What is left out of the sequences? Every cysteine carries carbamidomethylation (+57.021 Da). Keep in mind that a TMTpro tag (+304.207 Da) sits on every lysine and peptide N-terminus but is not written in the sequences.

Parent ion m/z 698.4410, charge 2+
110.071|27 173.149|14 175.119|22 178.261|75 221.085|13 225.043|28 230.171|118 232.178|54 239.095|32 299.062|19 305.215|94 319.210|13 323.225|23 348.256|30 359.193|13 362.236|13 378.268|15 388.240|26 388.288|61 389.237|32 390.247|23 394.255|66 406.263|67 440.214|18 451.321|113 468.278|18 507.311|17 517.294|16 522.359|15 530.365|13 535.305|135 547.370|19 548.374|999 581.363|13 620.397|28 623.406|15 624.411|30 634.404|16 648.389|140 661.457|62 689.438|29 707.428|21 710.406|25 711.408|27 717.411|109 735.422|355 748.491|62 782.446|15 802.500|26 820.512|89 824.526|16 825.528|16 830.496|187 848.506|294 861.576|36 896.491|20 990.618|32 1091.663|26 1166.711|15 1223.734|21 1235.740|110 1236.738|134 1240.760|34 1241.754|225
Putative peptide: TELSIPK 0.99
Modified residues: only the fixed ones
Molecular formula: C51[13C]14H112N10[15N]4O18
Monoisotopic mass: 1394.8630 Da
Intensity explained: 65%
Bonds covered: 6 of 6
From protein: Titin (Ttn, A2ASS6)
Observed mass: 1394.867 Da
Order taken from the database: none
Matched peaks: 548.37 [y(2)] | 735.42 [b(4)] | 848.51 [b(5)] | 830.50 [b(5)-18] | 648.39 [b(3)] | 535.31 [b(2)] | 451.32 [y(1)] | 717.41 [b(4)-18] | 305.22 [whole tag] | 820.51 [a(5)] | 406.26 [b(1)] | 748.49 [y(4)] | 661.46 [y(3)] | 861.58 [y(5)] | 990.62 [y(6)] | 689.44 [parent-18^2+] | 620.40 [a(3)] | 707.43 [a(4)] | 507.31 [a(2)] | 517.29 [b(2)-18] | 378.27 [a(1)] | 530.37 [y(2)-18]

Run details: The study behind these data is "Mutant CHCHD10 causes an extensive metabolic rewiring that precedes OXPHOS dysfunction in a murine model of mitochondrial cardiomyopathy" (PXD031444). Organism of origin: Mus musculus. The sample: material: heart. Digest: trypsin. Spectra from Orbitrap Fusion Lumos, fragmentation method HCD.